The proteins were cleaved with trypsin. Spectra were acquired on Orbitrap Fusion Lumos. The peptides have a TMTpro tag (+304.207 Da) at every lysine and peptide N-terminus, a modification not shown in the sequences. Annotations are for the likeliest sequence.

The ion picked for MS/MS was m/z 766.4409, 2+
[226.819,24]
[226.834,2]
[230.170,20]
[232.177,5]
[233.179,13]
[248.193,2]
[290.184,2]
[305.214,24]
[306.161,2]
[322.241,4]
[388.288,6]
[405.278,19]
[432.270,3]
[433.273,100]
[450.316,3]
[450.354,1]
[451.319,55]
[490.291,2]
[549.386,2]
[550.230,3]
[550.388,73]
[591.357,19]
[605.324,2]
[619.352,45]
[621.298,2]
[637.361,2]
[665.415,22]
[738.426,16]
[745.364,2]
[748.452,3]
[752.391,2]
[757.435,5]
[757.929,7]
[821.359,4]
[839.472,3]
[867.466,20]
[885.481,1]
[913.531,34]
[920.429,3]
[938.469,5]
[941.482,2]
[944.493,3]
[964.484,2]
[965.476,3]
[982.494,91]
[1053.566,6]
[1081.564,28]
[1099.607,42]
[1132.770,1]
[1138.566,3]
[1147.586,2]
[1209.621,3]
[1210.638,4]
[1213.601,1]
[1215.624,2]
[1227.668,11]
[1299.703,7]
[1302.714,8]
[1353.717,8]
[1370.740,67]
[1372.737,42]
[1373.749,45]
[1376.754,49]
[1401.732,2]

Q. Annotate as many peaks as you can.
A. 451.319 y1 | 550.388 y2 | 665.415 y3 | 913.531 y5 | 1099.607 y6 | 433.273 b1 | 619.352 b2 | 867.466 b4 | 982.494 b5 | 1081.564 b6 | 748.452 y4-H2O | 964.484 b5-H2O | 965.476 b5-NH3 | 405.278 a1 | 591.357 a2 | 738.426 a3 | 839.472 a4 | 1053.566 a6 | 757.435 precursor-H2O++ | 757.929 precursor-NH3++ | 550.230 internal WFTD | 305.214 intact tag

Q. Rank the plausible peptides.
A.
  QWFTDVK (90%)

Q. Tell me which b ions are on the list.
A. b1, b2, b4, b5 and b6.